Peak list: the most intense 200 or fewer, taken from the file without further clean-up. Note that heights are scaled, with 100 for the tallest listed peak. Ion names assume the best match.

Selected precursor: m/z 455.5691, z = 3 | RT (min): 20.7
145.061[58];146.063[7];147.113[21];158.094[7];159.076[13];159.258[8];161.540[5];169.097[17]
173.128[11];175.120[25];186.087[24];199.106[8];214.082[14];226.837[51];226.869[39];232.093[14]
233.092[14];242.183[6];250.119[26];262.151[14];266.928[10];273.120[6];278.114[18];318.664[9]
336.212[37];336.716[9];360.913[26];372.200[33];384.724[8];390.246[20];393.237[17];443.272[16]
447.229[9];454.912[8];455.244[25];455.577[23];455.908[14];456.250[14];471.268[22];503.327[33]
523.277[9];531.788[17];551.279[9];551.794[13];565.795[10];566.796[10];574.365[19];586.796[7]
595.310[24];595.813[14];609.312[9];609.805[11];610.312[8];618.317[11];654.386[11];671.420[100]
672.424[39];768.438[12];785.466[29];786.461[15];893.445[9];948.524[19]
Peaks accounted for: 175.120 (y1) | 262.151 (y2) | 390.246 (y3) | 503.327 (y4) | 574.365 (y5) | 671.420 (y6) | 336.212 (y6²⁺) | 785.466 (y7) | 393.237 (y7²⁺) | 948.524 (y8) | 531.788 (y9²⁺) | 145.061 (b2) | 232.093 (b3) | 158.094 (y1-NH3) | 654.386 (y6-NH3) | 768.438 (y7-NH3) | 384.724 (y7-NH3²⁺) | 523.277 (y9-NH3²⁺) | 214.082 (b3-H2O) | 586.796 (b12-H2O²⁺) | 159.076 (int SA) | 169.097 (int PA) | 186.087 (int AN) | 250.119 (int NY-CO) | 273.120 (int SAN) | 278.114 (int NY) | 146.063 (b2 M+1) | 336.716 (y6²⁺ M+1) | 672.424 (y6 M+1)
Candidate: SGSANYNPALKSR [99%]
Modified residues: none
Elemental formula: C57H93N19O20
Calculated mass: 1363.6844 Da
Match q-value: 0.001
Cleavage: one end was not made by the enzyme
Order not shown by the fragments: S1-G2

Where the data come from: The sample originates from Equus caballus. Experimental condition: health: non-pregnant; time: day 14 post-ovulation. Digested with trypsin. Fragmentation method: HCD.